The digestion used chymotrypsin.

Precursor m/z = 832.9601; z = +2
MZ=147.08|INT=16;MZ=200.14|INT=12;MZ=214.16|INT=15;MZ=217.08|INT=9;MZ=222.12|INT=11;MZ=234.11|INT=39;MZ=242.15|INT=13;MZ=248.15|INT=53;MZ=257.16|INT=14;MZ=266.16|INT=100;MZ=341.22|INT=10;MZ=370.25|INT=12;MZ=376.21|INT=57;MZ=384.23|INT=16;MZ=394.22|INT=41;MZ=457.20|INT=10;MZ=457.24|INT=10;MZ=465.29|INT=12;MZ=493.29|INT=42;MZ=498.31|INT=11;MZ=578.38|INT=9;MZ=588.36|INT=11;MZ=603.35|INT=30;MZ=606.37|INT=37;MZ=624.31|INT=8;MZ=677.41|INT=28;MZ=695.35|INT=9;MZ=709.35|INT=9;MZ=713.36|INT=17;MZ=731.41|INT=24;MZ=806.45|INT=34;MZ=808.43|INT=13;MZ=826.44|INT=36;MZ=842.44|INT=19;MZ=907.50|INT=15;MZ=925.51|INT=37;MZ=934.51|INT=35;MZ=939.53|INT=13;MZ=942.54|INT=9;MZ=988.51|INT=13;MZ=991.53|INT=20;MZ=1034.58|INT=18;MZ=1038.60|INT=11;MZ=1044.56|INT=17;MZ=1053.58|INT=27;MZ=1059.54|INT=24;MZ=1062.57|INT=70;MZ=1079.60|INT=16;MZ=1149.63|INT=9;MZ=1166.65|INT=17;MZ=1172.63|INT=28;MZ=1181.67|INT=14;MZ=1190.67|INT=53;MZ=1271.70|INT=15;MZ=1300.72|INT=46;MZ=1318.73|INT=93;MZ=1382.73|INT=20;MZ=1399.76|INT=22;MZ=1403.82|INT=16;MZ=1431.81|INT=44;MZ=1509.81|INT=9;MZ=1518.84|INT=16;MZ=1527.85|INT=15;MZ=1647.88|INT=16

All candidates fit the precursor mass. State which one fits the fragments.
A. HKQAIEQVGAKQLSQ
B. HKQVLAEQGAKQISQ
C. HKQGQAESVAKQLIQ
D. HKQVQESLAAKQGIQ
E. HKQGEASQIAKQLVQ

Which one? B, HKQVLAEQGAKQISQ. A count of matched b and y ions gives 16 for A, 23 for B, 7 for C, 10 for D and 7 for E.

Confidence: high
Peak assignments: y1 147.08 | y2 234.11 | y5 603.35 | y7 731.41 | y9 988.51 | y10 1059.54 | y11 1172.63 | y12 1271.70 | y13 1399.76 | y14 1527.85 | b2 266.16 | b3 394.22 | b4 493.29 | b5 606.37 | b6 677.41 | b7 806.45 | b8 934.51 | b9 991.53 | b10 1062.57 | b11 1190.67 | b12 1318.73 | b13 1431.81 | b14 1518.84 | y2-NH3 217.08 | y4-H2O 457.24 | y8-NH3 842.44 | y13-NH3 1382.73 | b2-H2O 248.15 | b3-H2O 376.21 | b5-H2O 588.36 | b10-H2O 1044.56 | b12-H2O 1300.72 | a4 465.29 | a5 578.38 | a10 1034.58 | a13 1403.82 | int AK 200.14 | int QI-CO 214.16 | int QI 242.15 | int KQ 257.16 | int QVL 341.22 | int KQI 370.25